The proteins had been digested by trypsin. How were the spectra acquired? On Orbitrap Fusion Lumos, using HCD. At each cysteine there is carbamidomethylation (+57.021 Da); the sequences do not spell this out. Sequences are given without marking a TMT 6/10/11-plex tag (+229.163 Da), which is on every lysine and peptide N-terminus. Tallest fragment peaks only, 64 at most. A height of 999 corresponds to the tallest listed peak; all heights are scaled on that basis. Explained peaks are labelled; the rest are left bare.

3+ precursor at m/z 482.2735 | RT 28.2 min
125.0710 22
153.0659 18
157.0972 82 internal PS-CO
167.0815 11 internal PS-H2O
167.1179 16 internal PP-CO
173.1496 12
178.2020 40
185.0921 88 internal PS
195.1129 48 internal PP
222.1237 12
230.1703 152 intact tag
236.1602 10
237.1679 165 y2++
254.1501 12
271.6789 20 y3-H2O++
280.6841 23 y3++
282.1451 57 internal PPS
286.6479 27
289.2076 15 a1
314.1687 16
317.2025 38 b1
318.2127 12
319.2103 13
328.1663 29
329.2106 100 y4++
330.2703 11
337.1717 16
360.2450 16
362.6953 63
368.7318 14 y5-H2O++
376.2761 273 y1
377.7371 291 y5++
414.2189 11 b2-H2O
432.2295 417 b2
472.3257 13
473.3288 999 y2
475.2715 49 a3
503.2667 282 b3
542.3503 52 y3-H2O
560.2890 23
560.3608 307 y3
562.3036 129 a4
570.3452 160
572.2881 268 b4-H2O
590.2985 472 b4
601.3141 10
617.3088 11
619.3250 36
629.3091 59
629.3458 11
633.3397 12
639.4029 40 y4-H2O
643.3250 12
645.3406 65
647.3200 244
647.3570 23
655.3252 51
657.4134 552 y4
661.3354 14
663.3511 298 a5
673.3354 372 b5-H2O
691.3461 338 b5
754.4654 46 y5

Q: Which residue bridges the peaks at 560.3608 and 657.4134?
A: For a gap of 97.0526, the match is proline (P), with residue mass 97.0528.

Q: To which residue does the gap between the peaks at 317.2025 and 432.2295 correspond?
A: The match is aspartate (D): gap 115.0270, residue mass 115.0269.

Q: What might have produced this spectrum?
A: SDASTPPSPK (almost certain, 99%)

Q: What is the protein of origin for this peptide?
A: Calnexin (Canx, P35564), residues 49 to 58.